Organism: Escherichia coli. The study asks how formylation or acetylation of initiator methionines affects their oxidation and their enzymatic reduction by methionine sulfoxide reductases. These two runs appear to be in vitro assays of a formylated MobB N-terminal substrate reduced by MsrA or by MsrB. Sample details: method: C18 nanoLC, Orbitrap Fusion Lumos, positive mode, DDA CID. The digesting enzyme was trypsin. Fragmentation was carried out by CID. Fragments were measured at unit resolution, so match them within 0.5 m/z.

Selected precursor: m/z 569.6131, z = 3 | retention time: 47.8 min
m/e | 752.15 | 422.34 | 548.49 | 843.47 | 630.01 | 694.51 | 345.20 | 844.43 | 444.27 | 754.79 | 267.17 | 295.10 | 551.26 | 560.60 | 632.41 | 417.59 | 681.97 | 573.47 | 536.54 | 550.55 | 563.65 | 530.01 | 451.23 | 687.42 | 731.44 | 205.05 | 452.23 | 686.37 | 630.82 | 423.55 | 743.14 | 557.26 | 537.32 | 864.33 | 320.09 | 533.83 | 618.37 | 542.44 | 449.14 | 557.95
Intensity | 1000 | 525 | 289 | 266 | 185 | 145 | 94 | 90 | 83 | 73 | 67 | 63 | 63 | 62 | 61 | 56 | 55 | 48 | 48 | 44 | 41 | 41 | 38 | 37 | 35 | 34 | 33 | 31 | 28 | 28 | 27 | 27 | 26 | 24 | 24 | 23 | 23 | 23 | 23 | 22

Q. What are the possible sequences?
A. GM(ox)DELSEEDKLVVAR [99%]

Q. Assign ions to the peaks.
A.
  205.05 b2
  320.09 b3
  345.20 y3
  444.27 y4
  449.14 b4
  530.01 y9++
  557.26 y5
  573.47 y10++
  630.01 y11++
  632.41 b11++
  681.97 b12++
  694.51 y12++
  731.44 b13++
  752.15 y13++

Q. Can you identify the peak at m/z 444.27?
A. The identity of the m/z 444.27 peak is y4: the last 4 residues (VVAR), charge 1+.

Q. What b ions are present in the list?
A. b2, b3, b4, b11, b12 and b13.